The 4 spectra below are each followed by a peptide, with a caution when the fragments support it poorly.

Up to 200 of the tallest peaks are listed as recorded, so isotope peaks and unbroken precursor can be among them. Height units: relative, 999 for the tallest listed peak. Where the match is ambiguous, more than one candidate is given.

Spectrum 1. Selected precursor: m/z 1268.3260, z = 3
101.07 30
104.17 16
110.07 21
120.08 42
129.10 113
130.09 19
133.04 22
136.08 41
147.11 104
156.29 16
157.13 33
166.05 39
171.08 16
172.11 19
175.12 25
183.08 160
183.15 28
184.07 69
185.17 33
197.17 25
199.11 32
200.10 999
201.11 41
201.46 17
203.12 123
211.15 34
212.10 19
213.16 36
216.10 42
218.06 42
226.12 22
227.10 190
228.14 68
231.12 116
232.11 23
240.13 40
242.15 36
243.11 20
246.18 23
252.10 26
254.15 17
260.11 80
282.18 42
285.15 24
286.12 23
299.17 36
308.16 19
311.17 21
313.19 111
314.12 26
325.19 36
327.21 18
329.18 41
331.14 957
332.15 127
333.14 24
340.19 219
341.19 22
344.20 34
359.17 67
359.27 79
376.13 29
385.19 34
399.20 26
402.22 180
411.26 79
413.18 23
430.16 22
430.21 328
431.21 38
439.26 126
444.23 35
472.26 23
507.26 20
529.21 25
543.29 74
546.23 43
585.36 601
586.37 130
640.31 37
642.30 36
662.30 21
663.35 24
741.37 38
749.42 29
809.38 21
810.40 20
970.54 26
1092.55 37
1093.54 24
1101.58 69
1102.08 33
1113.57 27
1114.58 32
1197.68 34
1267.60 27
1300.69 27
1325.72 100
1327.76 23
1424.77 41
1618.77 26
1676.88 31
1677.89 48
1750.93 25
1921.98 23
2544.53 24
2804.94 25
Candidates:
#1 AQMVIN(deam)TC(cam)VALGVQNPIAMIHDVGAGGLSNALPELVK as its M+1 isotope 60%
#2 AQMVINTC(cam)VALGVQNPIAMIHDVGAGGLSNALPELVK as its M+2 isotope 20%
#3 AQMVINTC(cam)VALGVQN(deam)PIAMIHDVGAGGLSNALPELVK as its M+1 isotope 5%
The 1 Da shift has two readings: isotope or deamidation.
Explained peaks, taking the likeliest candidate: 101.07 -> immonium Q, 110.07 -> immonium H, 129.10 -> y1-H2O, 130.09 -> y1-NH3, 133.04 -> immonium C(cam), 147.11 -> y1, 172.11 -> a2, 183.08 -> b2-NH3, 183.15 -> int(PI-CO), 185.17 -> int(VI-CO), 199.11 -> int(PE-CO), 200.10 -> b2, 201.11 -> b2 isotope, 203.12 -> int(MV-CO), 211.15 -> int(PI), 212.10 -> int(NP), 213.16 -> int(VI), 227.10 -> int(PE), 228.14 -> int(VQ), 231.12 -> int(MV), 232.11 -> int(QM-CO), 242.15 -> int(ALG), 246.18 -> y2, 260.11 -> int(QM), 282.18 -> int(PIA), 285.15 -> int(GVQ), 314.12 -> b3-NH3, 325.19 -> int(NPI), 331.14 -> b3, 332.15 -> b3 isotope, 340.19 -> int(LPE), 344.20 -> int(MVI), 359.17 -> int(QMV), 359.27 -> y3, 399.20 -> int(GVQN), 402.22 -> a4, 413.18 -> b4-NH3, 430.21 -> b4, 431.21 -> b4 isotope, 439.26 -> int(PELV), 444.23 -> int(C(cam)VAL), 472.26 -> int(QMVI), 543.29 -> b5, 585.36 -> y5, 586.37 -> y5 isotope, 640.31 -> b6-H2O, 741.37 -> b7-H2O, 970.54 -> y9, 1101.58 -> y22++, 1102.08 -> y22++ isotope, 1197.68 -> y12, 1300.69 -> y26++, 1325.72 -> y14, 1676.88 -> y17, 1677.89 -> y33-H2O++

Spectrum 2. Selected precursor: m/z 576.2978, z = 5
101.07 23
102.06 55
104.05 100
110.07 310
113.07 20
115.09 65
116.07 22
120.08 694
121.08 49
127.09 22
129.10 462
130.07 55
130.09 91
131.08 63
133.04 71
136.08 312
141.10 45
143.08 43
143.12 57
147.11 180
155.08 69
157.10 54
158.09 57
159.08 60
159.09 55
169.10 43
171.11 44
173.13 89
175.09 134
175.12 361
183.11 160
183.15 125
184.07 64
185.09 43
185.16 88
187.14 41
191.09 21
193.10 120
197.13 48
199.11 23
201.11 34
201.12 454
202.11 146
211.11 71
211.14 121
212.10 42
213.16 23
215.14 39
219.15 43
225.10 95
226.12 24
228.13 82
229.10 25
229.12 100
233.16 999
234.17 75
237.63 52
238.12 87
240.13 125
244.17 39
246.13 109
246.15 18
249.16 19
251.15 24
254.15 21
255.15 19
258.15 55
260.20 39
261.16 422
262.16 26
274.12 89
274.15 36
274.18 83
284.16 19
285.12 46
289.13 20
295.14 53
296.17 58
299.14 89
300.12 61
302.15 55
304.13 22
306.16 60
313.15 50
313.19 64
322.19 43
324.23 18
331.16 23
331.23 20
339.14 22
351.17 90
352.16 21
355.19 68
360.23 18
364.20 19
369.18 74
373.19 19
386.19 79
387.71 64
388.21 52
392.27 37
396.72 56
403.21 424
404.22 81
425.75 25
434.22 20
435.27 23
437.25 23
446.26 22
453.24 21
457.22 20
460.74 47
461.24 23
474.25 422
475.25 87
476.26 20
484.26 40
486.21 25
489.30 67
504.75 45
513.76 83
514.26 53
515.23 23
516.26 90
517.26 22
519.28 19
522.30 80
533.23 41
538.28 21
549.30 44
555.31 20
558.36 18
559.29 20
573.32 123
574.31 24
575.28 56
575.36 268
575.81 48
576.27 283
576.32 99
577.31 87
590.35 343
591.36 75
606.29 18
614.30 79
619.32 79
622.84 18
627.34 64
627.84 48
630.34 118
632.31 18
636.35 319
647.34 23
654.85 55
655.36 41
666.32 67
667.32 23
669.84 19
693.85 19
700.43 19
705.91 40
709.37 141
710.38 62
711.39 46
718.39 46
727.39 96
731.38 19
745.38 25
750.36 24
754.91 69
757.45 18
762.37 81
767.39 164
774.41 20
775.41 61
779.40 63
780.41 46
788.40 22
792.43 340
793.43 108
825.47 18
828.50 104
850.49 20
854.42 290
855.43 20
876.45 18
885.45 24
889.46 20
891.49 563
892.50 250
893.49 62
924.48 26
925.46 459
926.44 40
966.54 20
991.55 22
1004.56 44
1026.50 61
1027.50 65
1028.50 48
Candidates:
#1 HSNFKLPSDPSKPIIC(cam)IGPGTGVAPMR as its M+1 isotope 90%
Mods: carbamidomethylation on C16
Theoretical neutral mass: 2875.4837 Da
Bonds covered: 15 of 26
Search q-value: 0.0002
Explained peaks: 104.05 -> immonium M, 110.07 -> immonium H, 120.08 -> immonium F, 121.08 -> immonium F isotope, 133.04 -> immonium C(cam), 158.09 -> y1-NH3, 175.12 -> y1, 202.11 -> y3++, 212.10 -> int(GPG), 225.10 -> b2, 228.13 -> int(GVA), 229.12 -> y4-NH3++, 237.63 -> y4++, 240.13 -> int(TGV-H2O), 258.15 -> int(TGV), 289.13 -> y2-NH3, 299.14 -> b5-NH3++, 300.12 -> int(PSD), 306.16 -> y2, 313.15 -> int(GPGT), 313.19 -> int(PSK), 324.23 -> int(PII), 339.14 -> b3, 355.19 -> b6-H2O++, 364.20 -> b6++, 386.19 -> y3-NH3, 403.21 -> y3, 404.22 -> y3 isotope, 457.22 -> y4-NH3, 474.25 -> y4, 475.25 -> y4 isotope, 476.26 -> y4 2nd isotope, 484.26 -> int(PIIC(cam)), 486.21 -> b4, 504.75 -> b9-H2O++, 513.76 -> b9++, 514.26 -> b9++ isotope, 519.28 -> y11-H2O++, 573.32 -> y5, 614.30 -> b5, 630.34 -> y6, 669.84 -> b12++, 709.37 -> b6-H2O, 710.38 -> b6-H2O isotope, 727.39 -> b6, 731.38 -> y7, 788.40 -> y8, 924.48 -> y10-H2O, 925.46 -> y10-NH3, 1026.50 -> b9, 1027.50 -> b9 isotope, 1028.50 -> b9 2nd isotope

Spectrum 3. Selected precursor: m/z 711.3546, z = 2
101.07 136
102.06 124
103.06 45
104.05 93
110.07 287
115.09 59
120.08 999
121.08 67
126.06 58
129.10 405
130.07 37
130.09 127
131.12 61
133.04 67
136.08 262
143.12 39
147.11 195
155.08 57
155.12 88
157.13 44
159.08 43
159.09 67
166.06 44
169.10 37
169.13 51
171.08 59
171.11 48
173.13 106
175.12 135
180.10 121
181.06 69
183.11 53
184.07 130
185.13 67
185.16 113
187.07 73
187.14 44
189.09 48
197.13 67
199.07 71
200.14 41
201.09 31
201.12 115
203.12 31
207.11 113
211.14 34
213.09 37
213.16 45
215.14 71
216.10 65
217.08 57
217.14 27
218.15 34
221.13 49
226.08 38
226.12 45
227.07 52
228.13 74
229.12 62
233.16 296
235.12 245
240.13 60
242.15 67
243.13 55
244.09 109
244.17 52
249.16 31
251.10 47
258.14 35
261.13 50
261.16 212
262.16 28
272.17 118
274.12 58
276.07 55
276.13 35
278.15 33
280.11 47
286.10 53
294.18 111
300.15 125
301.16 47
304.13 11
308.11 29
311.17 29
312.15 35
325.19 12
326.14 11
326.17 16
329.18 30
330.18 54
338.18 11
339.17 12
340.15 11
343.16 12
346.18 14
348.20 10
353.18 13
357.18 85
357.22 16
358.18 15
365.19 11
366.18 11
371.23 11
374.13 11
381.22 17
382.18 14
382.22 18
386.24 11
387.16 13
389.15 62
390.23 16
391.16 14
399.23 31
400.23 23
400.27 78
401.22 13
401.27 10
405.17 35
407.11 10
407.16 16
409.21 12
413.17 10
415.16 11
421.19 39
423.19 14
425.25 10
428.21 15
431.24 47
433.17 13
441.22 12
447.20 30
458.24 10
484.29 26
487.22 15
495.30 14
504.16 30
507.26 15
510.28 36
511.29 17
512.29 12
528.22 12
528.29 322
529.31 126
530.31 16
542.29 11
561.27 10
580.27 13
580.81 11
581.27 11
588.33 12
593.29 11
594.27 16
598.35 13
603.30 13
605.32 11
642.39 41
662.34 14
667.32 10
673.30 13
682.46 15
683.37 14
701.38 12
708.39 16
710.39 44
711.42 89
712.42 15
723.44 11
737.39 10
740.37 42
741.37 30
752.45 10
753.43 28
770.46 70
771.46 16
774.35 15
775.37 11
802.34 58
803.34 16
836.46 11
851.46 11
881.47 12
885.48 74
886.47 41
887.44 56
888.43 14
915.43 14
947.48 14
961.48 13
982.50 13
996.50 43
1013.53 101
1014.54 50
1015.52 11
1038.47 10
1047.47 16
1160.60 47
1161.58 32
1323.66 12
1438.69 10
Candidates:
#1 IFIC(cam)FPDPHFK as its M+1 isotope 99%
Mods: carbamidomethylation on C4
Theoretical neutral mass: 1419.7009 Da
Bonds covered: 8 of 10
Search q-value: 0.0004
Explained peaks: 110.07 -> immonium H, 120.08 -> immonium F, 121.08 -> immonium F isotope, 129.10 -> y1-H2O, 130.09 -> y1-NH3, 133.04 -> immonium C(cam), 147.11 -> y1, 233.16 -> a2, 261.16 -> b2, 262.16 -> b2 isotope, 294.18 -> y2, 421.19 -> int(FIC(cam)), 431.24 -> y3, 510.28 -> y4-H2O, 528.29 -> y4, 594.27 -> int(PDPHF), 740.37 -> y6, 887.44 -> y7, 1047.47 -> y8

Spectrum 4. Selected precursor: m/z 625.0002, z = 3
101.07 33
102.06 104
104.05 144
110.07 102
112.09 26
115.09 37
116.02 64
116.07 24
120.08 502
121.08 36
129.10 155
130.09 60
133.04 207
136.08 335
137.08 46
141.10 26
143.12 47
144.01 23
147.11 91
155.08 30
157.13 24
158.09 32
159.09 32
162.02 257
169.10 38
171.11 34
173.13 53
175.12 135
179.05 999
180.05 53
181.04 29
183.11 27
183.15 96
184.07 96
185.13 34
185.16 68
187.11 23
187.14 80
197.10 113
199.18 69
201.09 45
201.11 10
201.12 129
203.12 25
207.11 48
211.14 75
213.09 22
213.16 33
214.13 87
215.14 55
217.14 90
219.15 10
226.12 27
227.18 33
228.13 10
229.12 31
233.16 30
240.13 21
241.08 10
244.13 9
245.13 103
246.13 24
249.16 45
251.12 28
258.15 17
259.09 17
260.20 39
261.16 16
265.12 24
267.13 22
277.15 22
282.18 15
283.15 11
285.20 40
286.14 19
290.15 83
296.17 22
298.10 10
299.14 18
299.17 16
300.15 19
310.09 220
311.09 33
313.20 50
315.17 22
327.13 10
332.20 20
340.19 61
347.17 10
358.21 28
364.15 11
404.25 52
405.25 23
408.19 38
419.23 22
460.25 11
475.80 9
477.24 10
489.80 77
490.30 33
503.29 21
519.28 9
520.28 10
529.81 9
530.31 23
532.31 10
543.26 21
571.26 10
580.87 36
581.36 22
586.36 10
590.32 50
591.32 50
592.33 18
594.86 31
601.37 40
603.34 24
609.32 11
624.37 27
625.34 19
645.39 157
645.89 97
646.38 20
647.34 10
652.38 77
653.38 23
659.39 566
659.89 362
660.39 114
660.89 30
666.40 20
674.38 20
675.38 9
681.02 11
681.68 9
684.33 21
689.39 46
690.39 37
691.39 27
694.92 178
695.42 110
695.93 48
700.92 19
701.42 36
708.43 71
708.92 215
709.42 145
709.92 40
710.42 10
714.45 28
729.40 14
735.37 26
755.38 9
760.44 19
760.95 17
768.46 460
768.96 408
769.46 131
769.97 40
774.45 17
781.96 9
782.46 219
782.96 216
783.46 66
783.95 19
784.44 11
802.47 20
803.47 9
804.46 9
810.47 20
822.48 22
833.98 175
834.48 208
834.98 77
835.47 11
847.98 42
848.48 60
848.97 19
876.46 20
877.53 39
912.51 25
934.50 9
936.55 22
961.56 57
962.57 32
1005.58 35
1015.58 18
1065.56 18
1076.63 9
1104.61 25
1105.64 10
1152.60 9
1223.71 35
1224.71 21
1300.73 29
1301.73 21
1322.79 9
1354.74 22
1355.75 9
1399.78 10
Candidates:
#1 GRVPLEGIRPIEVFMC(cam) 99%
Mods: carbamidomethylation on C16
Theoretical neutral mass: 1871.9750 Da
Mass error: +2.0 ppm
Bonds covered: 10 of 15
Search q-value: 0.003
Specificity: one end was not made by the enzyme
Explained peaks: 102.06 -> immonium E, 104.05 -> immonium M, 112.09 -> immonium R-NH3, 120.08 -> immonium F, 121.08 -> immonium F isotope, 133.04 -> immonium C(cam), 179.05 -> y1, 180.05 -> y1 isotope, 197.10 -> b2-NH3, 214.13 -> b2, 285.20 -> a3, 296.17 -> b3-NH3, 300.15 -> int(LEG), 310.09 -> y2, 311.09 -> y2 isotope, 313.20 -> b3, 340.19 -> int(PLE), 489.80 -> b9++, 490.30 -> b9++ isotope, 529.81 -> b10-NH3++, 594.86 -> b11++, 652.38 -> b6, 653.38 -> b6 isotope, 659.39 -> b12++, 659.89 -> b12++ isotope, 660.39 -> b12++ 2nd isotope, 660.89 -> b12++ 3rd isotope, 666.40 -> int(PLEGIR), 708.92 -> b13++, 709.42 -> b13++ isotope, 782.46 -> b14++, 782.96 -> b14++ isotope, 783.46 -> b14++ 2nd isotope, 822.48 -> b8, 847.98 -> b15++, 848.48 -> b15++ isotope, 848.97 -> b15++ 2nd isotope, 961.56 -> b9-NH3, 962.57 -> b9-NH3 isotope

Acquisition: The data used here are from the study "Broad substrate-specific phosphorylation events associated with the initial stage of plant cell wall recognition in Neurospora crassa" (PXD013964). Sample species: Neurospora crassa. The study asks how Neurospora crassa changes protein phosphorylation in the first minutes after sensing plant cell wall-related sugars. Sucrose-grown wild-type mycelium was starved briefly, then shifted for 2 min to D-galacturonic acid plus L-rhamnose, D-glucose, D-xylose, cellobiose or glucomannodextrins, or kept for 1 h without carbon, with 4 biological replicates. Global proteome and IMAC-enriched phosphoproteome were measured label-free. Experimental condition: strain: FGSC 2489; genotype: wild type; medium: Vogel's salts, pre-grown on 2% sucrose; treatment: D-galacturonic acid + L-rhamnose; dose: 1 mM each; time: 2 minute. The protease here was trypsin. The mass spectrometer used for acquisition was Q Exactive.